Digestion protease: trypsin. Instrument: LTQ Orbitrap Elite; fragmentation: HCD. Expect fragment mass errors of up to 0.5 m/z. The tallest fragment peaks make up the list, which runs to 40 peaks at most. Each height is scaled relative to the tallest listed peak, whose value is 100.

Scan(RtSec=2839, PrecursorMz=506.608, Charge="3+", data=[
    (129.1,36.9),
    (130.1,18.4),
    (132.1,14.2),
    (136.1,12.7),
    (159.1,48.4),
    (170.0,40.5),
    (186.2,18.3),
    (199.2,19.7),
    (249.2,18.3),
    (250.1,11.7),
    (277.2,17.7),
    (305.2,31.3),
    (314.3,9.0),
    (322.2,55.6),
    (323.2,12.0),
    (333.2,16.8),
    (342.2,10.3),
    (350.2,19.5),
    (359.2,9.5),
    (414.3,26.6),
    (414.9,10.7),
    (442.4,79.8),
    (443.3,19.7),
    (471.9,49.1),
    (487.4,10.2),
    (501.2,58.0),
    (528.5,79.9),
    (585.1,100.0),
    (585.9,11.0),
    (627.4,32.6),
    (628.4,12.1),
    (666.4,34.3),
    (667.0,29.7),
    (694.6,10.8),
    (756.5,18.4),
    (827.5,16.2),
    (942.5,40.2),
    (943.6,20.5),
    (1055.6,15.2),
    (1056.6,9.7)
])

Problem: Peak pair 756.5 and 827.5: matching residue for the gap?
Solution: Gap 71.0: alanine (A), residue mass 71.0.

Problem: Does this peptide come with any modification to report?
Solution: No, none to report.

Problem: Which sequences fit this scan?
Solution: {"WYIIDAEGKPLGR": "99%"}

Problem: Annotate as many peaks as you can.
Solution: y11(2+) 585.1, y10(2+) 528.5, y4 442.4, a2 322.2, y9(2+) 471.9, imm(W) 159.1, y9 942.5, y12(2+) 666.4, y6 627.4, y8(2+) 414.3, y9 isotope 943.6, y4 isotope 443.3, b2 350.2, y7 756.5, y8 827.5, y10 1055.6, imm(Y) 136.1, y6 isotope 628.4, y10 isotope 1056.6, y6(2+) 314.3

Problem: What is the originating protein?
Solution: Large ribosomal subunit protein uL13 (rplM, B8I815, Ruminiclostridium cellulolyticum), residues 15 to 27.

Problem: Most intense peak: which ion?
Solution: The peak at m/z 585.1 is the ion y11(2+), which here means the last 11 residues (IIDAEGKPLGR), charge 2+.

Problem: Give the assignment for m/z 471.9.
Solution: That peak, m/z 471.9, is y9(2+): the last 9 residues (DAEGKPLGR), charge 2+.